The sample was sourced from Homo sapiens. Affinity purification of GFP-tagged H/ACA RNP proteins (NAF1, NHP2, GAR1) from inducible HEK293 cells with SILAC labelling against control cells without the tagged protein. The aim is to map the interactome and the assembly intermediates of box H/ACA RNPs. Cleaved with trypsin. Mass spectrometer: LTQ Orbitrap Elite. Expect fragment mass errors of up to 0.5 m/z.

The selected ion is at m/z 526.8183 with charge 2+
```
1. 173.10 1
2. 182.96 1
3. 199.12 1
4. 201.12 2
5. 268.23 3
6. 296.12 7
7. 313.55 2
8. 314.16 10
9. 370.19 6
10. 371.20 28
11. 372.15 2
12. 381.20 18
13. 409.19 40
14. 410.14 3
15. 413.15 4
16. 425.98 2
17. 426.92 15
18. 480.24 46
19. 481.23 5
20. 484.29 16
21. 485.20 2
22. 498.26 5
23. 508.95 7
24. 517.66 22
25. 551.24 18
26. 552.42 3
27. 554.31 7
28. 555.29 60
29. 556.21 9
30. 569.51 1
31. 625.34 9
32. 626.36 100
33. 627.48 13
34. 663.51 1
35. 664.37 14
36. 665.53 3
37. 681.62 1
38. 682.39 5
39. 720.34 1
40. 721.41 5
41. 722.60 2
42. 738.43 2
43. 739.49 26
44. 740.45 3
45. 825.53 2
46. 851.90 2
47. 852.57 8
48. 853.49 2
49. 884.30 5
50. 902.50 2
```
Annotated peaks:
y3 371.20
y4 484.29
y5 555.29
y6 626.36
y7 739.49
y7²⁺ 370.19
y8 852.57
y8²⁺ 426.92
b2 201.12
b5 498.26
b7 682.39
b9 902.50
b3-H2O 296.12
b4-H2O 409.19
b5-H2O 480.24
b6-H2O 551.24
b7-H2O 664.37
a2 173.10
b3 or y2 314.16
prec-H2O²⁺ 517.66
y3+i 372.15
b4-H2O+i 410.14
b5-H2O+i 481.23
y4+i 485.20
b6-H2O+i 552.42
y5+i 556.21
y6+i 627.48
b7-H2O+i 665.53
y7+i 740.45
y8+i 853.49
Best match: EALLAALGYK[Label:2H(4)] (99%)
Chemical formula: C49H77[2H]4N11O14
Monoisotopic mass: 1051.6216 Da
Matched intensity: 86%
Backbone bonds with an ion: 7 of 9
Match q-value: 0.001
Protein's organism: Homo sapiens
Precursor neutral mass: 1051.622 Da
Order taken from the database: E1-A2, G8-Y9